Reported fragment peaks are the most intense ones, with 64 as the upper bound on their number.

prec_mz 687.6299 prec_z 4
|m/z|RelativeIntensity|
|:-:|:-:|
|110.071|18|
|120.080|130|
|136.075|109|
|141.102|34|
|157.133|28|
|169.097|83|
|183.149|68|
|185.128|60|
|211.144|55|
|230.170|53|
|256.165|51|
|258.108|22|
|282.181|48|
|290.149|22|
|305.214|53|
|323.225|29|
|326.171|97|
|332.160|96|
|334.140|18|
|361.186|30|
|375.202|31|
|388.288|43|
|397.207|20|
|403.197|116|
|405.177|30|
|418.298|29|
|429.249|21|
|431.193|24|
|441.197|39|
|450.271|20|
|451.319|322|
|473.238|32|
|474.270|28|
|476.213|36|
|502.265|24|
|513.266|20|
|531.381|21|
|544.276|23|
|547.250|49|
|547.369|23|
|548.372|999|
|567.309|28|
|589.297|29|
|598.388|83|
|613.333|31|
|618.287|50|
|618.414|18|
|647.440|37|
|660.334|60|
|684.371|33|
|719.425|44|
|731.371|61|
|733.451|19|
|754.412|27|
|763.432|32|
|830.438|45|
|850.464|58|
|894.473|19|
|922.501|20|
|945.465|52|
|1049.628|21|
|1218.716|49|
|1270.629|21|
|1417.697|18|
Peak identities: 451.32 -> y1; 548.37 -> y2; 647.44 -> y3; 1049.63 -> y7; 185.13 -> b2; 256.17 -> b3; 474.27 -> b5; 589.30 -> b6; 660.33 -> b7; 731.37 -> b8; 830.44 -> b9; 945.47 -> b10; 1270.63 -> b13; 1417.70 -> b14; 157.13 -> a2; 141.10 -> int. AP-CO; 169.10 -> int. AP; 183.15 -> int. PI-CO; 211.14 -> int. PI; 258.11 -> int. ADA; 282.18 -> int. PLA; 290.15 -> int. AAF; 326.17 -> int. DPI; 332.16 -> int. PAY; 334.14 -> int. FAD; 361.19 -> int. AAFA; 403.20 -> int. APAY; 405.18 -> int. AFAD; 429.25 -> int. FPLA; 441.20 -> int. DPID; 450.27 -> int. PLAPA; 473.24 -> int. PIDF; 502.27 -> int. PAYAV; 613.33 -> int. PLAPAY; 120.08 -> Imm-F; 136.08 -> Imm-Y; 305.21 -> whole tag
Candidate sequences:
1. IAAFADAAVDPIDFPLAPAYAVPK[+304.2071]	almost certain, 99%
Modifications: a TMTpro tag on K24
Formula: C125[13C]7H200N26[15N]2O35
Bond coverage: 14 of 23
Protein match: Acetyl-CoA acetyltransferase, mitochondrial (Acat1, Q8QZT1)
Protein positions: 309-332
Organism: Mus musculus
Order not shown by the fragments: I1-A2, F4-A5, P11-D13, P15-A17, P18-A21

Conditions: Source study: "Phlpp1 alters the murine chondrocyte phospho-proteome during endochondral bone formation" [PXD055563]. The sample derives from Mus musculus. Experimental condition: material: chondrocytes; extract: total protein (unenriched); fraction: 05. Cleavage enzyme: trypsin. The data come from Orbitrap Fusion Lumos.